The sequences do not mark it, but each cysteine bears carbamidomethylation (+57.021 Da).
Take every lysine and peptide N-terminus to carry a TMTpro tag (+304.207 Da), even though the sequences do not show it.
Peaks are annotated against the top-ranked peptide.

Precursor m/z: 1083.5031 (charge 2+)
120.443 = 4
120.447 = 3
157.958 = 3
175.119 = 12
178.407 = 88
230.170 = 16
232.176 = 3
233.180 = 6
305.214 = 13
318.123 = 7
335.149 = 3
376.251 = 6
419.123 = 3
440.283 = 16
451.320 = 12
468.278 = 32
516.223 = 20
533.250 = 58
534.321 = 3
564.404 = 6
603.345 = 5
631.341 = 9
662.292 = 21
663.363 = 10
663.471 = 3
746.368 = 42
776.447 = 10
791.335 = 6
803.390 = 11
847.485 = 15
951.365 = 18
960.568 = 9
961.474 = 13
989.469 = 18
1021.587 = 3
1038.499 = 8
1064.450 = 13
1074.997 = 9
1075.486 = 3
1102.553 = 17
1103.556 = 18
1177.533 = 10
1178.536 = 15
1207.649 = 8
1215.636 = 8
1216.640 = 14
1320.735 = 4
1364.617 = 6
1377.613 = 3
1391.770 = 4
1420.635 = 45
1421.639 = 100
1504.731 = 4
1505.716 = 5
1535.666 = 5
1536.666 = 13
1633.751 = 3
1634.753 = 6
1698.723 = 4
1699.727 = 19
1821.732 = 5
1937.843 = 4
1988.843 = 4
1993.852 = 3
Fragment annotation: 175.12 -> y1 +R, 335.15 -> y2 +C, 533.25 -> y4 +PT, 662.29 -> y5 +E, 791.34 -> y6 +E, 951.37 -> y7 +C, 1064.45 -> y8 +I, 1177.53 -> y9 +L, 1420.64 -> y11 +GW, 1535.67 -> y12 +D, 1698.72 -> y13 +Y, 468.28 -> b1 +Y, 631.34 -> b2 +Y, 746.37 -> b3 +D, 803.39 -> b4 +G, 989.47 -> b5 +W, 1102.55 -> b6 +L, 1215.64 -> b7 +I, 1633.75 -> b10 +CEE, 318.12 -> y2-NH3, 516.22 -> y4-NH3, 440.28 -> a1, 603.35 -> a2, 961.47 -> a5, 1075.00 -> prec-NH3²⁺, 419.12 -> int CEE, 305.21 -> tag ion, 1103.56 -> b6+i, 1634.75 -> b10+i
Candidates:
* YYDGWLICEEPTCR [0.99]
PTMs: only the fixed ones
Chemical formula: C90[13C]7H141N21[15N]2O29S2
Calculated monoisotopic mass: 2164.9883 Da
Intensity explained: 51%
Protein's organism: Homo sapiens
Neutral mass: 2164.992 Da
Residues whose order the peaks leave open: P11-T12

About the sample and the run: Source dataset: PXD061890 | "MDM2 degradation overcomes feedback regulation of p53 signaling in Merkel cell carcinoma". Source organism: Homo sapiens. Peptides were produced with trypsin as the protease. Tandem mass spectra were obtained on Orbitrap Fusion Lumos by means of HCD fragmentation.